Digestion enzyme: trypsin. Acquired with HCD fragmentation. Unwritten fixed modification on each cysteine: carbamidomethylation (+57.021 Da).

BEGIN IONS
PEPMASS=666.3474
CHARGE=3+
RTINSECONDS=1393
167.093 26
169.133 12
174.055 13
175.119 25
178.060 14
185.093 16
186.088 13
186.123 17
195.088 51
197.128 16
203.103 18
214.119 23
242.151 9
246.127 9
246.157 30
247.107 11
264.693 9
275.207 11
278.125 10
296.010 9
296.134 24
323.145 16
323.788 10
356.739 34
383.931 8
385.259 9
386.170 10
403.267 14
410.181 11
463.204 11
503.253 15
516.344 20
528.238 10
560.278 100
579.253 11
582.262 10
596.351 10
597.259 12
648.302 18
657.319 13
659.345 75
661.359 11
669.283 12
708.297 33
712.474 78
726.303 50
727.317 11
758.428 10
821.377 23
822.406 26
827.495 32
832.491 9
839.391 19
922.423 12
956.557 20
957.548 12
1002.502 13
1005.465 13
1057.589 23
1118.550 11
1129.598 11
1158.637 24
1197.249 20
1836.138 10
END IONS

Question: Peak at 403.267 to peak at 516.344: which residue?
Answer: The observed gap, 113.077, agrees with the residue mass of leucine or isoleucine (L/I), 113.084.

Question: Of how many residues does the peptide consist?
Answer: Peptide length = 18 residues.

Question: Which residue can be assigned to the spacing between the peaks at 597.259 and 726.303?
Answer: The spacing comes out at 129.044. That corresponds to glutamate (E), residue mass 129.043.

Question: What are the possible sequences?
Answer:
* GHTVDSELTTEDPVIQKK	near certain

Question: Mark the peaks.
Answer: 275.207 -> y2 | 403.267 -> y3 | 516.344 -> y4 | 712.474 -> y6 | 356.739 -> y6^2 | 827.495 -> y7 | 1057.589 -> y9 | 1158.637 -> y10 | 195.088 -> b2 | 296.134 -> b3 | 597.259 -> b6 | 726.303 -> b7 | 839.391 -> b8 | 278.125 -> b3-H2O | 579.253 -> b6-H2O | 708.297 -> b7-H2O | 821.377 -> b8-H2O | 922.423 -> b9-H2O | 167.093 -> a2 | 169.133 -> PV-CO internal | 185.093 -> TT-H2O internal | 197.128 -> PV internal | 203.103 -> TT internal | 242.151 -> IQ internal

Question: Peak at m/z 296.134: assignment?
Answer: Peak m/z 296.134 -> b3: the first 3 residues (GHT), charge 1+.